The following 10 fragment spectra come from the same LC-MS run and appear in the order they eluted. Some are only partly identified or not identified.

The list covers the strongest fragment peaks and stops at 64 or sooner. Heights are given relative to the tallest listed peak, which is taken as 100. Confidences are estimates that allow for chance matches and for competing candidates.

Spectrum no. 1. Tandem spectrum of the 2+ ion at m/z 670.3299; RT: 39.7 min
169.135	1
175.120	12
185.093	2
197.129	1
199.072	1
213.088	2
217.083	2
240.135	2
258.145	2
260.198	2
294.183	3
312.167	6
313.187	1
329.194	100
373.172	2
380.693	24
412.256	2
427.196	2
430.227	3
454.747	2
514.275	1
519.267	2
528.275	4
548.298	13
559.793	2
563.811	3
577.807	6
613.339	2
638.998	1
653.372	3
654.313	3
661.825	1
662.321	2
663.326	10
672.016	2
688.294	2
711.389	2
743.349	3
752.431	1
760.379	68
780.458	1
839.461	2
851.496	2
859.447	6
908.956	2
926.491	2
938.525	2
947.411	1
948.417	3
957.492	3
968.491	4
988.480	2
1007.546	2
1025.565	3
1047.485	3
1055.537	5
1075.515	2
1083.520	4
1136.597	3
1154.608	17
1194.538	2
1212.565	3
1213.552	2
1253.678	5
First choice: KEN[+0.9840]GEAGPYVFK 0.35
Measured neutral mass: 1338.645 Da
Assigned peaks: 240.135 (b2-H2O); 258.145 (b2); 294.183 (y2); 373.172 (b3); 653.372 (y5); 661.825 (p-NH3^2); 662.321 (p-NH3^2 isotope); 947.411 (b9); 1194.538 (y11-NH3)

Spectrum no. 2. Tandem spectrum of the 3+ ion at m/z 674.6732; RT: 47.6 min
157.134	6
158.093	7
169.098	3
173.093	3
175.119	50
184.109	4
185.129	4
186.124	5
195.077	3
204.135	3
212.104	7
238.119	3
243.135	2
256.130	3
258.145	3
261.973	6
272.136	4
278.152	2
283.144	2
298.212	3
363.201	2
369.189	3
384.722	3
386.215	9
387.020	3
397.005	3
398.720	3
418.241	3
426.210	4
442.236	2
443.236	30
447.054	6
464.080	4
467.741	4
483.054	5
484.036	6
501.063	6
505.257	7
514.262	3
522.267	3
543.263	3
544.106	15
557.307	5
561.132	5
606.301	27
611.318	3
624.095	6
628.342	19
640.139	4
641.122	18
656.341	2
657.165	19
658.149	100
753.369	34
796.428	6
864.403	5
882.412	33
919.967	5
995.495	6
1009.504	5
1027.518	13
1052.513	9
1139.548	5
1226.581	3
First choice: TAAK[+57.0215]QAPASSGIEFYGPNR 0.70
Measured neutral mass: 2020.998 Da
Assigned peaks: 158.093 (y1-NH3); 169.098 (AP internal); 173.093 (b2); 175.119 (y1); 184.109 (PN-CO internal); 212.104 (PN internal); 238.119 (PAS-H2O internal); 243.135 (IE internal); 256.130 (PAS internal); 258.145 (SGI internal); 272.136 (y2-NH3); 363.201 (b7^2); 369.189 (y3-NH3); 386.215 (y3); 398.720 (b8^2); 426.210 (y4-NH3); 442.236 (b9^2); 443.236 (y4); 505.257 (b11-H2O^2); 514.262 (b11^2); 557.307 (b5); 606.301 (y5); 611.318 (b6-NH3); 628.342 (b6); 753.369 (y6); 796.428 (b8); 864.403 (y7-H2O); 882.412 (y7); 995.495 (y8); 1009.504 (b11-H2O); 1027.518 (b11); 1052.513 (y9); 1139.548 (y10); 1226.581 (y11)

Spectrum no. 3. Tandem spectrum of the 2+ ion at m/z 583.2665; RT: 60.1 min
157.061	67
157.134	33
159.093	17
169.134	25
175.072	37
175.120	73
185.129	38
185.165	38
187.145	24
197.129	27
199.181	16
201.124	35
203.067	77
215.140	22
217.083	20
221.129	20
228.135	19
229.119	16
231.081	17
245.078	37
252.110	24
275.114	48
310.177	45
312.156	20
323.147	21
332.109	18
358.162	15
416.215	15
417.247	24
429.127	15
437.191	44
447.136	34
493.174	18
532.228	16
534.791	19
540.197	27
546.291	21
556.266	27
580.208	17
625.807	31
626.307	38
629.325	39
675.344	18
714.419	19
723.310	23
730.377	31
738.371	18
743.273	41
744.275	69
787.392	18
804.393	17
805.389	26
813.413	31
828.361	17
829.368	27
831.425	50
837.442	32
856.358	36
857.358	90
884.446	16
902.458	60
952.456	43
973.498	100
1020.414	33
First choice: no peptide assigned
Measured neutral mass: 1164.518 Da

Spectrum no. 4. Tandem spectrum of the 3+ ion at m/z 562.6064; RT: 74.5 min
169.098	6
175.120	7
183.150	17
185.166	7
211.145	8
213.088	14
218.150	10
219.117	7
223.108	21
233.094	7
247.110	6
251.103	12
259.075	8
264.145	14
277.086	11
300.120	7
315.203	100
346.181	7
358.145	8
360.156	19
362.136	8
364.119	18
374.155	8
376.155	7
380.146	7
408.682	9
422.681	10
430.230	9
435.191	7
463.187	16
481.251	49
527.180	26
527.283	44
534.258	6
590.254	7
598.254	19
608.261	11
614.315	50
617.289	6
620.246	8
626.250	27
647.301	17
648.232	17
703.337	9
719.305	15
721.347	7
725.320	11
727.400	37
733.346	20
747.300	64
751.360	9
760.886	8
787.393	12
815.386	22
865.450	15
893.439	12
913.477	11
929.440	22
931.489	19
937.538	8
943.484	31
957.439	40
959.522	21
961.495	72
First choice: unidentified
Measured neutral mass: 1684.797 Da

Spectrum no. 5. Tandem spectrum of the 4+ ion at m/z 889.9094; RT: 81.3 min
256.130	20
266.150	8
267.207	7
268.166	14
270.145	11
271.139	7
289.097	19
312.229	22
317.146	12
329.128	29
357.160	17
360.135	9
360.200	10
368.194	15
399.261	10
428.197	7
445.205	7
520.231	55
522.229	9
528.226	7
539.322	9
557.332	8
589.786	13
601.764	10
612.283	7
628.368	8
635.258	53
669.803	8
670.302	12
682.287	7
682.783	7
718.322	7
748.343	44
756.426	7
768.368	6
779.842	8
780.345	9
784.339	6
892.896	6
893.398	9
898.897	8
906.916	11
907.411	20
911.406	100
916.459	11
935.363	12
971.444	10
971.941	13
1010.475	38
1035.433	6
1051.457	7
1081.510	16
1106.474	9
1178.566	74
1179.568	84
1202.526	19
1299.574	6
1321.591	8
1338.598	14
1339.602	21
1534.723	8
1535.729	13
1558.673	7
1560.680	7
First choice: no confident match
Measured neutral mass: 3555.608 Da

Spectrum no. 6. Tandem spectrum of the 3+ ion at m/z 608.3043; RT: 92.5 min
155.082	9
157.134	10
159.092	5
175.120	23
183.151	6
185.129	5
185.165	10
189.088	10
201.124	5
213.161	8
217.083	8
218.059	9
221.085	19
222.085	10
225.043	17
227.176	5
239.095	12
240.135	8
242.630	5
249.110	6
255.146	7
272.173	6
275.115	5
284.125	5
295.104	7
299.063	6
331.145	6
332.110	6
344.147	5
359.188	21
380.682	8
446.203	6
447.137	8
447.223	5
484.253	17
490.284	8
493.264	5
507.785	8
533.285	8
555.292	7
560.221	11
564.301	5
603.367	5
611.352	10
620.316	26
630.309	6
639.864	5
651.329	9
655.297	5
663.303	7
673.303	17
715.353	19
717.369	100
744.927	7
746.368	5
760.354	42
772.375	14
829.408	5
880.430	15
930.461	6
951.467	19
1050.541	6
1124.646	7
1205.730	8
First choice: DTDDLLVVAYPSFNPR via the M+1 peak 0.99
Modified residues: none; Protein: DUF1995 domain-containing protein (CHLRE_04g212500v5, A0A2K3DTZ8); Measured neutral mass: 1821.891 Da (M+1 peak)
Assigned peaks: 175.120 (y1); 185.165 (LV-CO internal); 189.088 (a2); 213.161 (LV internal); 217.083 (b2); 227.176 (LL internal); 255.146 (y2-NH3); 272.173 (y2); 332.110 (b3); 344.147 (DDL internal); 359.188 (y6^2); 446.203 (PSFN internal); 447.137 (b4); 533.285 (y4); 560.221 (b5); 620.316 (y5); 655.297 (b6-H2O); 673.303 (b6); 717.369 (y6); 772.375 (b7); 880.430 (y7); 951.467 (y8); 1050.541 (y9)

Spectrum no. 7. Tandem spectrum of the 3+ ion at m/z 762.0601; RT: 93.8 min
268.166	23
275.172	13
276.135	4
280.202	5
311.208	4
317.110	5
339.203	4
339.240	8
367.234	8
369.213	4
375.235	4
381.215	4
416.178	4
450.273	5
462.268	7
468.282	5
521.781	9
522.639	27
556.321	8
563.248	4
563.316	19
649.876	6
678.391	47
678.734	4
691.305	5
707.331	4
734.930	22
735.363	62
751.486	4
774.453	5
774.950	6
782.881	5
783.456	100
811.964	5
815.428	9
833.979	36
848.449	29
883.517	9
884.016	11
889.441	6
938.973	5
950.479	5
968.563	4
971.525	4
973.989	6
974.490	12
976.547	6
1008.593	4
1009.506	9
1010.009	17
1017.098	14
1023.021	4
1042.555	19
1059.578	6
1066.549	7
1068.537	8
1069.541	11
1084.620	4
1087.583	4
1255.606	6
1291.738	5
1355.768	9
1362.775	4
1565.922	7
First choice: no peptide assigned
Measured neutral mass: 2283.158 Da

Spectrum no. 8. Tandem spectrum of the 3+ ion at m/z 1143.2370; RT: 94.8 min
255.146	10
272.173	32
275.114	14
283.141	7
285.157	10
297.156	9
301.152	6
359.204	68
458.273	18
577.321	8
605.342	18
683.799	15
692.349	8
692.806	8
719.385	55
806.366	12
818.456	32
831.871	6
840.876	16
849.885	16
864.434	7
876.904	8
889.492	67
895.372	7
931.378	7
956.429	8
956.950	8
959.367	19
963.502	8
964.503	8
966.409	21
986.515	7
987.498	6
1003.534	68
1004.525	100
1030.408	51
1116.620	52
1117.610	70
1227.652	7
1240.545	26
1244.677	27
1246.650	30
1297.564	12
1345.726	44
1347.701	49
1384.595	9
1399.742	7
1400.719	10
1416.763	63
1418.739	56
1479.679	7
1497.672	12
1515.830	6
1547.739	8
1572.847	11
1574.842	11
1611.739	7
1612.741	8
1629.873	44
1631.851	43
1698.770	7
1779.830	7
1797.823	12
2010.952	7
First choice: RAAEYM[+15.9949]THAPLGSLN[-17.0265]SVGGVATEINAVNFVSPR 0.25
Measured neutral mass: 3426.689 Da
Assigned peaks: 255.146 (y2-NH3); 272.173 (y2); 285.157 (NAV internal); 301.152 (SVGG internal); 359.204 (y3); 458.273 (y4); 605.342 (y5); 719.385 (y6); 818.456 (y7); 889.492 (y8); 986.515 (y9-NH3); 1003.534 (y9); 1116.620 (y10); 1227.652 (y11-H2O); 1399.742 (y13-H2O); 1400.719 (y13-NH3); 2010.952 (b20)

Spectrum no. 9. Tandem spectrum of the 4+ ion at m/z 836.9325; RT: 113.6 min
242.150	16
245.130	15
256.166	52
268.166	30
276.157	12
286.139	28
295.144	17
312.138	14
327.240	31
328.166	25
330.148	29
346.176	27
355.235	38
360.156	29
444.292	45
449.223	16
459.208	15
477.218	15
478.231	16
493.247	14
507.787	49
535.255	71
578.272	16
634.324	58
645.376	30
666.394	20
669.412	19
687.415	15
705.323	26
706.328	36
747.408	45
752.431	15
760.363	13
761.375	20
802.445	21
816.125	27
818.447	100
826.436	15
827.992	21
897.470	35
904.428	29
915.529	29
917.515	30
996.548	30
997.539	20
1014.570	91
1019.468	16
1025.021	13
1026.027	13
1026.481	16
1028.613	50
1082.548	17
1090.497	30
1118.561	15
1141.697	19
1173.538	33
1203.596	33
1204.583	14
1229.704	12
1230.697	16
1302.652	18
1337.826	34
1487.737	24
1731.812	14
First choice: LAAVLDEGGAVLADGMRPFVTDMPVALVGMAEK via the M+1 peak 0.90
Modified residues: none; Protein: Peptidase M20 dimerisation domain-containing protein (CHLRE_12g508500v5, A8IKB4); Measured neutral mass: 3343.701 Da (M+1 peak)
Assigned peaks: 242.150 (AAV internal); 256.166 (b3); 268.166 (PVA internal); 276.157 (y2); 327.240 (a4); 355.235 (b4); 478.231 (y4); 507.787 (y10^2); 535.255 (y5); 634.324 (y6); 747.408 (y7); 818.447 (y8); 826.436 (b9); 897.470 (b10); 917.515 (y9); 997.539 (y10-NH3); 1014.570 (y10); 1025.021 (y19^2)

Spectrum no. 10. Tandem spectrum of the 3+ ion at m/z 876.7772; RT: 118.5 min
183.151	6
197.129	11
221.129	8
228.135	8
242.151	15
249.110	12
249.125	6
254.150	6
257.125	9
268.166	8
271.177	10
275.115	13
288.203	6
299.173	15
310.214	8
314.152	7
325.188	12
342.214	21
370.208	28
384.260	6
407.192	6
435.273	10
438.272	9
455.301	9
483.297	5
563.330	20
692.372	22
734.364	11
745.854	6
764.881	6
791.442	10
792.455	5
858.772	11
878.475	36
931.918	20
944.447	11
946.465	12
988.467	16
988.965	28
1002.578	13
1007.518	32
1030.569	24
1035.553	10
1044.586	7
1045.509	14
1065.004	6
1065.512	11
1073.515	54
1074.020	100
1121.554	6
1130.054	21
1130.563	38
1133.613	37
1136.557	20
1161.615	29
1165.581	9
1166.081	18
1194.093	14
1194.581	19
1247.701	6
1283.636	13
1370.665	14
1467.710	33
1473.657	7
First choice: no peptide assigned
Measured neutral mass: 2627.310 Da

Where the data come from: Species sampled: Chlamydomonas reinhardtii. Enzyme: trypsin. MS used: Orbitrap Exploris 480.